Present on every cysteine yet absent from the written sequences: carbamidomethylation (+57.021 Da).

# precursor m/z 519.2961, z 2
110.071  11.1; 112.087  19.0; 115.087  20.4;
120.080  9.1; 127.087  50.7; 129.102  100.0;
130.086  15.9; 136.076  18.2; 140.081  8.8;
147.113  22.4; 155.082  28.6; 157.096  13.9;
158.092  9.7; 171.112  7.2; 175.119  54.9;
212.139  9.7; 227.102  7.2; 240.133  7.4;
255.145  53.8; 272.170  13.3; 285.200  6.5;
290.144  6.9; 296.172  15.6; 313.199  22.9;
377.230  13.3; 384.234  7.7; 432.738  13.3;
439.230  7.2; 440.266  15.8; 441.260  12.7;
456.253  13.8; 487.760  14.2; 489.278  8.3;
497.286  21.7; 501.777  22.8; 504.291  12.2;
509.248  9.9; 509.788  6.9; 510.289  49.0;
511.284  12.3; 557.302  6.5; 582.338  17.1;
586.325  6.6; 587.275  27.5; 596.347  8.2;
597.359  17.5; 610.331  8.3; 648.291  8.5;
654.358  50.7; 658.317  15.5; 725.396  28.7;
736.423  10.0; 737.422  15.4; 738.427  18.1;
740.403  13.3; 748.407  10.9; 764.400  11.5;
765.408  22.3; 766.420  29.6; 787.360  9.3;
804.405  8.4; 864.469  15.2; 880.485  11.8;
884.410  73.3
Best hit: GVRAPTPSPR
Posterior probability: 99%
Other possibilities: nothing close
Formula: C44H76N16O13
Theoretical neutral mass: 1036.5778 Da
Matched intensity: 47%
Cleavages seen: 7 of 9
Residues the ladder does not order: G1-V2, P7-S8
Peak identities: 129.102 [a(2)], 175.119 [y(1)], 255.145 [y(2)-NH3], 654.358 [y(6)], 510.289 [prec-H2O²⁺], 766.420 [b(8)], 725.396 [y(7)], 313.199 [b(3)], 112.087 [Imm-R-NH3], 738.427 [a(8)], 582.338 [b(6)], 296.172 [b(3)-NH3], 864.469 [y(8)-NH3], 157.096 [b(2)], 456.253 [y(4)], 432.738 [y(8)-NH3²⁺], 272.170 [y(2)], 748.407 [b(8)-H2O], 158.092 [y(1)-NH3], 384.234 [b(4)], 439.230 [y(4)-NH3], 285.200 [a(3)], 557.302 [y(5)]

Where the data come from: Recorded for this sample: run type: standard. How were the ions fragmented? By HCD. These are synthetic peptides, not a digest.